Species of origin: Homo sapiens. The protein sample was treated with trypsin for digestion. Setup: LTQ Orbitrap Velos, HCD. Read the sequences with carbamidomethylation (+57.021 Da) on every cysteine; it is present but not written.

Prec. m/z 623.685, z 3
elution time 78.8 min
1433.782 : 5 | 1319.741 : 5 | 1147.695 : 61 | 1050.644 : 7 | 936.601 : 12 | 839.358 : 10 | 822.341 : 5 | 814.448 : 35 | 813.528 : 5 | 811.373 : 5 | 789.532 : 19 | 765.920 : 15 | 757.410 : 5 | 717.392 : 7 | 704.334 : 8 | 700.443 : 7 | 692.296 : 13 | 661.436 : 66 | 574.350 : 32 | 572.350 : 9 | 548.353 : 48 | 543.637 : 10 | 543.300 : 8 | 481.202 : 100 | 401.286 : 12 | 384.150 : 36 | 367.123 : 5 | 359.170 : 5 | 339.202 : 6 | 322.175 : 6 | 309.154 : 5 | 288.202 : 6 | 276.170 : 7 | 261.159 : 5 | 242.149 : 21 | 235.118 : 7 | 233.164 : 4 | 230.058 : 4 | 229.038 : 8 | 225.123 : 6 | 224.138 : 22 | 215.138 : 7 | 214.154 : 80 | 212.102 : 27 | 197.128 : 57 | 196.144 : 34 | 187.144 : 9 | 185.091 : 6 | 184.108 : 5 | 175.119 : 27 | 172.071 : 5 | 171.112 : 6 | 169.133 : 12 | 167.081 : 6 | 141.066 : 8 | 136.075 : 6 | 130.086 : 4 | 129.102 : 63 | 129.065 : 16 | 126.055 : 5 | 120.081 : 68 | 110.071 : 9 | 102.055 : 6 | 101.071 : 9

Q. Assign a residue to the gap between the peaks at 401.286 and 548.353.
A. Spacing 147.067 -> phenylalanine (F), residue mass 147.068.

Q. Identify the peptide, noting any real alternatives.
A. QLPPNGDPNFKLFIIR - 0.99

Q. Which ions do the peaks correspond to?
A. internal PPNGD at 481.20; a2 at 214.15; Imm-F at 120.08; y5 at 661.44; y9 at 1147.70; y4 at 548.35; internal PNGD at 384.15; y14^2+ at 814.45; y9^2+ at 574.35; internal PN at 212.10; y1 at 175.12; b2-H2O at 224.14; b2 at 242.15; y6 at 789.53; y13^2+ at 765.92; y7 at 936.60; y3 at 401.29; y14^3+ 13C at 543.64; a1 at 101.07; y14^3+ at 543.30; b7-H2O at 704.33; y12^2+ at 717.39; internal FK at 276.17; y8 at 1050.64; b3 at 339.20; b2-NH3 at 225.12; y2 at 288.20; b3-NH3 at 322.18; y12 at 1433.78; y13-NH3^2+ at 757.41; internal PNF at 359.17; internal LF at 261.16; internal PPN at 309.15; y11 at 1319.74; internal PN-CO at 184.11; internal NG at 172.07; internal LF-CO at 233.16